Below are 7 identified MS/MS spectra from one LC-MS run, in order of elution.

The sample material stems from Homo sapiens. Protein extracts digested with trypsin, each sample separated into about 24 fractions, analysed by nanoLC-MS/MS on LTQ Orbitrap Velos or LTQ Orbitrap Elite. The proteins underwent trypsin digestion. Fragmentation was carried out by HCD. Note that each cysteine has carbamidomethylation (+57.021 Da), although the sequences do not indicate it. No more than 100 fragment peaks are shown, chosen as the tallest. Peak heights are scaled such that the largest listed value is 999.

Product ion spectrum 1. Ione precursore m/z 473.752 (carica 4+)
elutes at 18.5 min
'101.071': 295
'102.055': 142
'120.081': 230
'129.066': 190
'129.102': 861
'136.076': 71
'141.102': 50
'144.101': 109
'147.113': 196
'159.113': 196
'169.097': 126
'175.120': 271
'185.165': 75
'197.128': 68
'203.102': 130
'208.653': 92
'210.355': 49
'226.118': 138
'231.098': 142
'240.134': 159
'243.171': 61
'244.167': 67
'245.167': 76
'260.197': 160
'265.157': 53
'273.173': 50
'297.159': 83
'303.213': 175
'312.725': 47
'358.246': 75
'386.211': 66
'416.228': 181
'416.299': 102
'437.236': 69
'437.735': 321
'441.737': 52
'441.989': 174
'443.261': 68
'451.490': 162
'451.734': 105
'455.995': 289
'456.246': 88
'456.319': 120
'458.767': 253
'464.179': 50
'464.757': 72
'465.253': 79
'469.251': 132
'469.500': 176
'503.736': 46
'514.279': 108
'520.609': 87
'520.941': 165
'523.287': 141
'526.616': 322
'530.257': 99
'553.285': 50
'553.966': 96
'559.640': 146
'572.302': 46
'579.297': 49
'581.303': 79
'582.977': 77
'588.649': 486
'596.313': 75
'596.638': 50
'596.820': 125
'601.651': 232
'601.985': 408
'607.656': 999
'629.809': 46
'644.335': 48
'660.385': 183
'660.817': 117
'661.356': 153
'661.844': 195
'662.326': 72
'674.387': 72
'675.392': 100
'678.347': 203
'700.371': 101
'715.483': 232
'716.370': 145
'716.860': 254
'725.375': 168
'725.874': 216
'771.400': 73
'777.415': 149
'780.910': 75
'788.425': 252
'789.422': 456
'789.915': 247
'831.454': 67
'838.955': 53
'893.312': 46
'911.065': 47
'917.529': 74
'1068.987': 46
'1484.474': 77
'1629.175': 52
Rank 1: AGSVKQEFEKQDELKR [near certain, 99%]
Molecular formula: C81H134N24O28 | Matched intensity: 46% | Order taken from the database: Q6-E7, Q11-D12
What each peak is: 607.656: y15(3+), 588.649: y14(3+), 789.422: y12(2+), 526.616: y12(3+), 101.071: a2, 455.995: y15(4+), 175.120: y1, 716.860: y11-17(2+), 458.767: y7(2+), 788.425: y6, 120.081: Imm-F, 725.874: y11(2+)+i, 129.066: b2, 469.500: p-17(4+), 303.213: y2, 725.375: y11(2+), 559.640: y13(3+), 716.370: y11-18(2+), 102.055: Imm-E, 523.287: y8(2+), 469.251: p-18(4+), 596.820: y9(2+), 514.279: y8-18(2+), 416.299: y3, 700.371: b7, 208.653: y3(2+), 456.246: y15(4+)+i, 297.159: b4-18, 780.910: y12-17(2+), 771.400: y6-17, 443.261: b5, 838.955: y13(2+), 441.737: y14(4+), 273.173: y4(2+)

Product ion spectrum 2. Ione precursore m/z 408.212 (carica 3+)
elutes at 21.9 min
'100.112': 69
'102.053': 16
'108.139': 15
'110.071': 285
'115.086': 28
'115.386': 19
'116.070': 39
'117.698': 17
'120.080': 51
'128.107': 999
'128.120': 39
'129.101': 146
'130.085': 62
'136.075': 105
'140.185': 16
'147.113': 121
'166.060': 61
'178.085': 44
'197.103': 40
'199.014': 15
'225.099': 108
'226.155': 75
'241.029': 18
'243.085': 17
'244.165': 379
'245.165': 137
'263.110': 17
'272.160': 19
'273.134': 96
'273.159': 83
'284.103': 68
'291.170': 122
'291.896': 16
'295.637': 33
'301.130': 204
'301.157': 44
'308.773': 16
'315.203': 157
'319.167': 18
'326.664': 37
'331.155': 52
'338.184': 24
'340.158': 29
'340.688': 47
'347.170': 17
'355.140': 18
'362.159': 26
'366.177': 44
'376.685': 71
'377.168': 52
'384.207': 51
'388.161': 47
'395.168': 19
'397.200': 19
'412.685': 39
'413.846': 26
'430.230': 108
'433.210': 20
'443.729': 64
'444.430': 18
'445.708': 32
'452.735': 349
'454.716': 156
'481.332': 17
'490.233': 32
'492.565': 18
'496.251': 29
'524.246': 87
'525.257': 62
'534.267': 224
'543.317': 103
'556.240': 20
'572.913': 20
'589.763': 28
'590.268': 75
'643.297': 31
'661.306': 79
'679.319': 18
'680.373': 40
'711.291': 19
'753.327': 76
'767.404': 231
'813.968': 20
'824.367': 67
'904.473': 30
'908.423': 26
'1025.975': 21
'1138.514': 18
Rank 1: (ac)-IYHSHIDAPK [near certain, 99%]
Molecular formula: C56H83N15O16 | Matched intensity: 71% | Order taken from the database: none
What each peak is: 128.107: a1, 244.165: y2, 452.735: y8(2+), 110.071: Imm-H, 767.404: y7, 534.267: y9(2+), 301.130: int YH, 315.203: y3, 454.716: b7(2+), 129.101: y1-18, 291.170: a2, 147.113: y1, 430.230: y4, 225.099: int HS, 136.075: Imm-Y, 543.317: y5, 273.134: int YH-28, 226.155: y2-18, 443.729: y8-18(2+), 130.085: y1-17, 525.257: y9-18(2+), 384.207: y7(2+), 340.688: y6(2+), 388.161: int YHS, 301.157: b2-18, 366.177: int HID, 197.103: int HS-28, 680.373: y6, 445.708: b7-18(2+), 490.233: b8(2+), 904.473: y8, 908.423: b7, 362.159: int HSH, 338.184: int SHI, 272.160: y5(2+), 397.200: b6(2+), 319.167: b2

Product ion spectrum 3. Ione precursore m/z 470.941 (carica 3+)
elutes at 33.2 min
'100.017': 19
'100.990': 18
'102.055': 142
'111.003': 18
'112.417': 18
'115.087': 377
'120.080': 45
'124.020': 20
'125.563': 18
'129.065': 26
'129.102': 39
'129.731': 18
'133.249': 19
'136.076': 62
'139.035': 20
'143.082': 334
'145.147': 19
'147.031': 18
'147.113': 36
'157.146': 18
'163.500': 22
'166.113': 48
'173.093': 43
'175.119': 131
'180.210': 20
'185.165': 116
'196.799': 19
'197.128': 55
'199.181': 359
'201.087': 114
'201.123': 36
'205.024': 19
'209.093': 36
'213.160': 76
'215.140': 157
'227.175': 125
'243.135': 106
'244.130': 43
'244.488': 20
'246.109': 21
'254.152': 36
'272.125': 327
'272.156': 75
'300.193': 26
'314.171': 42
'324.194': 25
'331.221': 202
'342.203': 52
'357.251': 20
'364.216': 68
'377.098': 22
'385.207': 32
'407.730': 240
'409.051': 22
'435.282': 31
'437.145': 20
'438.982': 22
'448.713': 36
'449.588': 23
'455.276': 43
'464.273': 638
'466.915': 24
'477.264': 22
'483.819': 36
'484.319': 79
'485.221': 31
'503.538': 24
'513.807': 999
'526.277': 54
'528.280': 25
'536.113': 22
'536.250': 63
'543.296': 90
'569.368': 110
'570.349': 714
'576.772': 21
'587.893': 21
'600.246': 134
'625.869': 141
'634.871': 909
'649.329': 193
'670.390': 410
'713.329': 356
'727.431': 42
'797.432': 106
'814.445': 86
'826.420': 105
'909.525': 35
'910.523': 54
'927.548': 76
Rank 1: AAEIVLSALPDRR [near certain, 99%]
Molecular formula: C61H107N19O19 | Matched intensity: 73% | Order taken from the database: A8-L9, P10-D11
What each peak is: 513.807: y9(2+), 634.871: y11(2+), 570.349: y10(2+), 464.273: y8(2+), 670.390: y12(2+), 115.087: a2, 143.082: b2, 272.125: b3, 407.730: y7(2+), 331.221: y2, 215.140: int EI-28, 102.055: Imm-E, 625.869: y11-18(2+), 175.119: y1, 185.165: int IV-28, 201.087: int AE, 243.135: int EI, 797.432: y7-17, 543.296: y4, 814.445: y7, 213.160: int IV, 927.548: y8, 272.156: y4(2+), 364.216: y6(2+), 526.277: y4-17, 910.523: y8-17, 342.203: int EIV, 166.113: y2(2+), 244.130: a3, 173.093: int AE-28, 727.431: y6, 314.171: int AEI, 201.123: int LS, 909.525: y8-18, 385.207: b4, 300.193: int VLS, 324.194: int EIV-18

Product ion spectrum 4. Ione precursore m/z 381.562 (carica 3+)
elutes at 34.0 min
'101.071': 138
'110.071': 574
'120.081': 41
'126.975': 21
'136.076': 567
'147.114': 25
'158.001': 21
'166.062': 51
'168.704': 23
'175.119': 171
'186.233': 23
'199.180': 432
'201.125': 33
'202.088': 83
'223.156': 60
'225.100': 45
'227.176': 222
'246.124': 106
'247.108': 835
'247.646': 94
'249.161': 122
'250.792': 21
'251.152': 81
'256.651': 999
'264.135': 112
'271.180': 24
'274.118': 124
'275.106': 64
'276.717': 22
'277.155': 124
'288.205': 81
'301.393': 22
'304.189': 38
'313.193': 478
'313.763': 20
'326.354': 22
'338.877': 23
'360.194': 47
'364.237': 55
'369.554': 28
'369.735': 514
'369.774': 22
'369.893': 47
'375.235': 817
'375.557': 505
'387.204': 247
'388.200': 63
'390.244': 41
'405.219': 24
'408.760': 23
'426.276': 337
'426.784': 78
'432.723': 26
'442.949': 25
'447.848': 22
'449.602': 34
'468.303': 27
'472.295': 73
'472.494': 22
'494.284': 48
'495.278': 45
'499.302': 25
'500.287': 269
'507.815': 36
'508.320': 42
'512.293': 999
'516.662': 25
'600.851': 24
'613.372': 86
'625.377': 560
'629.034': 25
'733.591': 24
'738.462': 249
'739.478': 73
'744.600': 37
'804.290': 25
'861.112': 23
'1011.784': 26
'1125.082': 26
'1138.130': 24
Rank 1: QYLLLHSLR [near certain, 99%]
Molecular formula: C53H87N15O13 | Matched intensity: 79% | Order taken from the database: none
What each peak is: 256.651: y4(2+), 512.293: y4, 375.235: y3, 110.071: Imm-H, 136.076: Imm-Y, 625.377: y5, 369.735: y6(2+), 375.557: p-18(3+), 313.193: y5(2+), 199.180: int LL-28, 426.276: y7(2+), 500.287: b4-18, 738.462: y6, 387.204: b3-18, 227.176: int LL, 175.119: y1, 101.071: a1, 277.155: int YL, 274.118: b2-18, 249.161: int YL-28, 264.135: a2, 247.646: y4-18(2+), 613.372: b5-18, 251.152: int LH, 288.205: y2, 275.106: b2-17, 223.156: int LH-28, 364.237: int LLH, 494.284: y4-18, 225.100: int HS, 304.189: y5-18(2+), 201.125: int SL, 271.180: y2-17, 338.877: y8(3+)

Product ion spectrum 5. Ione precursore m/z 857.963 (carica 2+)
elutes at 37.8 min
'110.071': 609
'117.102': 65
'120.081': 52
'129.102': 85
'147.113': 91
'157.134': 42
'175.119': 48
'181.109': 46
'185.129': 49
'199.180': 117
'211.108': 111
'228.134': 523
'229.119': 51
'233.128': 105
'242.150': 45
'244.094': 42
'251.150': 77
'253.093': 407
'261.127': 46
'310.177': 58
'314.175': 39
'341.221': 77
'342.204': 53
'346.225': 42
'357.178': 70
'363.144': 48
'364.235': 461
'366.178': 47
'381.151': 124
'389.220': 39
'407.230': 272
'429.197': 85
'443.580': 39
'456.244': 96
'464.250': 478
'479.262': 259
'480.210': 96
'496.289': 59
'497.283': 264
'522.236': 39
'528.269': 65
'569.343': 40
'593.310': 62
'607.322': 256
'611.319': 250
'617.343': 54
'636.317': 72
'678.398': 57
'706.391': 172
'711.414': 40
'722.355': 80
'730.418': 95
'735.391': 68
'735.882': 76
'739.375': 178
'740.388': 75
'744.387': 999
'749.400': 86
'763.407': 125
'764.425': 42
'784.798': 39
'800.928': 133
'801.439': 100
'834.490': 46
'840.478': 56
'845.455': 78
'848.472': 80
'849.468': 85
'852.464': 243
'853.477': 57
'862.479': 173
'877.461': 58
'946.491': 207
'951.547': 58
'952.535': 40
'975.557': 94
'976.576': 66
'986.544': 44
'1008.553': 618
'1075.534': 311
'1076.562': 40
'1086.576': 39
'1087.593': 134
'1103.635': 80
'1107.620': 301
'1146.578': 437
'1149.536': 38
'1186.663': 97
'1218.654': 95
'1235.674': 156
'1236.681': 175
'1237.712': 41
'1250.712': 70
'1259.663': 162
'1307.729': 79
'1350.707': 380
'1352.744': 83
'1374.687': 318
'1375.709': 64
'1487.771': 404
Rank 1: LLHDQVGVIQFGPYK at M+1 [very likely, 90%]
Molecular formula: C81H124N20O21 | Matched intensity: 64% | Order taken from the database: none
What each peak is: 744.387: y13(2+), 1008.553: y9, 110.071: Imm-H, 228.134: int QV, 464.250: y4, 364.235: b3, 253.093: int HD, 1487.771: y13, 1350.707: y12, 1107.620: y10, 407.230: y3, 479.262: b4, 607.322: b5, 611.319: y5, 852.464: y7, 739.375: y6, 1236.681: y11+i, 862.479: b8, 706.391: b6, 1235.674: y11, 800.928: y14(2+), 763.407: b7, 381.151: int HDQ, 199.180: a2, 1218.654: y11-17, 975.557: b9, 147.113: y1, 129.102: y1-18, 722.355: y6-17, 848.472: p-18(2+), 845.455: b8-17, 341.221: int VIQ, 251.150: int LH, 310.177: y2, 678.398: a6, 120.081: Imm-F, 366.178: int LHD, 834.490: a8, 242.150: int IQ, 346.225: b3-18, 244.094: int DQ, 389.220: y3-18

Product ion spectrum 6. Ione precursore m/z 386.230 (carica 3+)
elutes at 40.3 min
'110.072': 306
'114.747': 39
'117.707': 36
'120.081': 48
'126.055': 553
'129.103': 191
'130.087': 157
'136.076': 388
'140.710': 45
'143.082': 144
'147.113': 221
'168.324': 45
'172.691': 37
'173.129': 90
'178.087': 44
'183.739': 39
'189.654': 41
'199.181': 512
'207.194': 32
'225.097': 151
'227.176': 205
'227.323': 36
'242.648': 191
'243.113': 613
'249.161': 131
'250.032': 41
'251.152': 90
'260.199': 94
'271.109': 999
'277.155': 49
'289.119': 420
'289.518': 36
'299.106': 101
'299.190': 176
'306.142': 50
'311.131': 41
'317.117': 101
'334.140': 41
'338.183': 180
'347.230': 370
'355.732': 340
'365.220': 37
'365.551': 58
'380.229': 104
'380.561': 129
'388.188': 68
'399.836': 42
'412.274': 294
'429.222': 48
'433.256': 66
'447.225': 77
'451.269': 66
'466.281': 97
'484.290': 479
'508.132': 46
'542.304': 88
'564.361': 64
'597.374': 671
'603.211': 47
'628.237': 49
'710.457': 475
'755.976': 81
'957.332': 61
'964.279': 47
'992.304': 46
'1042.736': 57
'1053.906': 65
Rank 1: (ac)-QYLLLHSLK [near certain, 99%]
Molecular formula: C55H89N13O14 | Matched intensity: 61% | Order taken from the database: Q1-Y2
What each peak is: 597.374: y5, 199.181: int LL-28, 484.290: y4, 710.457: y6, 136.076: Imm-Y, 347.230: y3, 355.732: y6(2+), 110.072: Imm-H, 412.274: y7(2+), 147.113: y1, 227.176: int LL, 129.103: y1-18, 242.648: y4(2+), 338.183: int LHS, 299.190: y5(2+), 130.087: y1-17, 225.097: int HS, 143.082: a1, 249.161: int YL-28, 380.561: p-18(3+)+i, 380.229: p-18(3+), 317.117: b2-17, 466.281: y4-18, 260.199: y2, 251.152: int LH, 542.304: b4-18, 447.225: b3, 451.269: int LLHS, 306.142: a2, 277.155: int YL, 334.140: b2

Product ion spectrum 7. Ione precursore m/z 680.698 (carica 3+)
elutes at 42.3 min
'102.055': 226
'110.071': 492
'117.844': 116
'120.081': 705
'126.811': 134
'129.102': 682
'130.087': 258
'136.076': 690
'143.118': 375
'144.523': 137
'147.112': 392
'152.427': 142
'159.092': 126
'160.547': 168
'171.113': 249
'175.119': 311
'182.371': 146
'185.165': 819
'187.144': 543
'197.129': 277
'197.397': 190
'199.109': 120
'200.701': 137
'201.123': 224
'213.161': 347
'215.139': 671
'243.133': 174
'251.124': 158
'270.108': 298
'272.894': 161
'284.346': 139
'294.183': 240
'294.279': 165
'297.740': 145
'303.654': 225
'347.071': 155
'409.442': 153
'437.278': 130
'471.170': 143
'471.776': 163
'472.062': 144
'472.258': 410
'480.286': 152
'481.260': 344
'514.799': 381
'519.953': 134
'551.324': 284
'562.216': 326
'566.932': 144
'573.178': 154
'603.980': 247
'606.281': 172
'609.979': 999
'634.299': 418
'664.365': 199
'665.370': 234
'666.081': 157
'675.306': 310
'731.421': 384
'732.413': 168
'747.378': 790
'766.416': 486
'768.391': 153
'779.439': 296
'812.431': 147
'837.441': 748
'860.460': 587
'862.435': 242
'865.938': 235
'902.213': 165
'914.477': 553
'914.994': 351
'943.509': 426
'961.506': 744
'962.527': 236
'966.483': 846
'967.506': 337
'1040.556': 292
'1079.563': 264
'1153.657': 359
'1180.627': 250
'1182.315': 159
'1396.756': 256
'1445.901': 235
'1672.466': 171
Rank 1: ARNEYLLTLEATNASVFK [near certain, 99%]
Molecular formula: C91H146N24O29 | Matched intensity: 40% | Order taken from the database: A1-Y5
What each peak is: 966.483: y9, 747.378: b6, 837.441: y8, 961.506: b8, 120.081: Imm-F, 136.076: Imm-Y, 129.102: y1-18, 860.460: b7, 766.416: y7, 943.509: b8-18, 634.299: b5, 472.258: b8-18(2+), 147.112: y1, 481.260: b8(2+), 551.324: y5, 197.129: y3(2+), 1079.563: y10, 130.087: y1-17, 1180.627: y11, 294.183: y2, 665.370: y6, 102.055: Imm-E, 480.286: y4